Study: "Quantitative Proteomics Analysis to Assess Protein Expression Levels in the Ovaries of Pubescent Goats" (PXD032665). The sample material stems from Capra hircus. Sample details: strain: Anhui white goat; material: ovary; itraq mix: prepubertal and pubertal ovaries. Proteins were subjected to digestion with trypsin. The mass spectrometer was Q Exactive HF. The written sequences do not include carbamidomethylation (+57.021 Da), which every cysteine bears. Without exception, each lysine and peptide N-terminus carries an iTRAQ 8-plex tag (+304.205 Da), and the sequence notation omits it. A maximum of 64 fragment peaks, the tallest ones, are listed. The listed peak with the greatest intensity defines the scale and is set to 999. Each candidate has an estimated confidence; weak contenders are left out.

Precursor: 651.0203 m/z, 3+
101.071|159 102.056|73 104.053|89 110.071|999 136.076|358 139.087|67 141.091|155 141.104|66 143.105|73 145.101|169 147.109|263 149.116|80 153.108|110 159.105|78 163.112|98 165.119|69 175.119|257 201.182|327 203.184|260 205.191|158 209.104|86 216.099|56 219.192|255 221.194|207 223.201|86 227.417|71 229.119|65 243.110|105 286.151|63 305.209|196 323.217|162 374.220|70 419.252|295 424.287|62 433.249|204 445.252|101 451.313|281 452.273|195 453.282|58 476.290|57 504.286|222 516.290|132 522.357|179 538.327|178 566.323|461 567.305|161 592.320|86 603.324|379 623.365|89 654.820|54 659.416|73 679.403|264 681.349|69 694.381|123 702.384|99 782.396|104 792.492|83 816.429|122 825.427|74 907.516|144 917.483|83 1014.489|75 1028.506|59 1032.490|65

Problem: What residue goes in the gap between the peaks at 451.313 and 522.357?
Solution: The gap equals 71.044 and corresponds to alanine (A), which has a residue mass of 71.037.

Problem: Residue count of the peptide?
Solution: Residues: 11.

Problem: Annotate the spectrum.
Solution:
- Imm-H, 110.071
- Imm-Y, 136.076
- y1, 451.313
- tag ion, 305.209
- b1, 452.273
- y2, 522.357
- b2, 567.305
- b4, 782.396
- b6-H2O, 1014.489
- y3, 659.416
- b3, 681.349
- b6, 1032.490
- a1, 424.287

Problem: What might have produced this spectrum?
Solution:
1. FDNTYSFIHAK, probability 99%
Likely co-fragmented peptide: NFILDQTNVSAAAQR (3+, m/z 651.35): y1 175.119, y4 445.252, y5 516.290, b2 566.323, b3 679.403, y7 702.384, b4 792.492, y8 816.429, b5 907.516, y9 917.483